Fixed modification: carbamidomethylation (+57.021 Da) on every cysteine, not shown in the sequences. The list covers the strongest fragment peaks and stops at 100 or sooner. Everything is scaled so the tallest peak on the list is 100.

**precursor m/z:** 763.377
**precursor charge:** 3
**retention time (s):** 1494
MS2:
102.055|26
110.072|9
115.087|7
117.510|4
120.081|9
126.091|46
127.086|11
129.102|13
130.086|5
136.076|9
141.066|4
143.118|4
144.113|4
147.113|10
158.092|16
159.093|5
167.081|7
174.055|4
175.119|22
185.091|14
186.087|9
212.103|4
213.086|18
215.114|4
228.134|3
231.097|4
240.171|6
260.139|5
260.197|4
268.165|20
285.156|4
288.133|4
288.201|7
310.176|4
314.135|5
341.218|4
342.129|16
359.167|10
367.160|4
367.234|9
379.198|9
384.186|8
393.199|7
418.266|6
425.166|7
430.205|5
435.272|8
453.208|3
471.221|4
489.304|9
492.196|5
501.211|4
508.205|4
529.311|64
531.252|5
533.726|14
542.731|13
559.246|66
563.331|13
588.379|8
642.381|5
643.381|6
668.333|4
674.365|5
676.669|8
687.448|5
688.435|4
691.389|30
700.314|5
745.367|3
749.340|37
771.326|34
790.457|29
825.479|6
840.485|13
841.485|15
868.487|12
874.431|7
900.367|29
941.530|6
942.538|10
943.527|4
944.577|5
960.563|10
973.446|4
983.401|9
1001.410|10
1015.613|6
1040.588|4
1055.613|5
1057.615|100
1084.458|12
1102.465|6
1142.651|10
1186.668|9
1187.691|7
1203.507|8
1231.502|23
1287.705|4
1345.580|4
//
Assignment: RSDAEPDETTEPK(+42.01)VQQFLR
Posterior probability: 99%
Calculated monoisotopic mass: 2287.1081 Da
Intensity explained: 64%
Protein match: ATP phosphoribosyltransferase (hisG, Q8CK28)
Protein positions: 184-202
What each peak is: 175.119 y1 +R, 288.201 y2 +L, 435.272 y3 +F, 563.331 y4 +Q, 691.389 y5 +Q, 790.457 y6 +V, 960.563 y7 +K(+42.01), 1057.615 y8 +P, 529.311 y8++, 1186.668 y9 +E, 1287.705 y10 +T, 359.167 b3 +RSD, 430.205 b4 +A, 559.246 b5 +E, 771.326 b7 +PD, 900.367 b8 +E, 1001.410 b9 +T, 501.211 b9++, 1102.465 b10 +T, 1231.502 b11 +E, 158.092 y1-NH3, 674.365 y5-NH3, 943.527 y7-NH3, 1040.588 y8-NH3, 983.401 b9-H2O, 1084.458 b10-H2O, 542.731 b10-H2O++, 531.252 a5, 1203.507 a11, 185.091 internal-PD-CO, 213.086 internal-PD, 228.134 internal-VQ, 231.097 internal-ET, 240.171 internal-PK(+42.01)-CO, 268.165 internal-PK(+42.01), 342.129 internal-EPD, 367.234 internal-PK(+42.01)V, 102.055 immonium E, 120.081 immonium F, 126.091 immonium K(ac)-NH3, 143.118 immonium K(ac)

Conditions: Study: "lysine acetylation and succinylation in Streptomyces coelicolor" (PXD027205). Sample species: Streptomyces coelicolor. Protein digestion was performed with trypsin. Spectra from Q Exactive HF-X, fragmentation method HCD.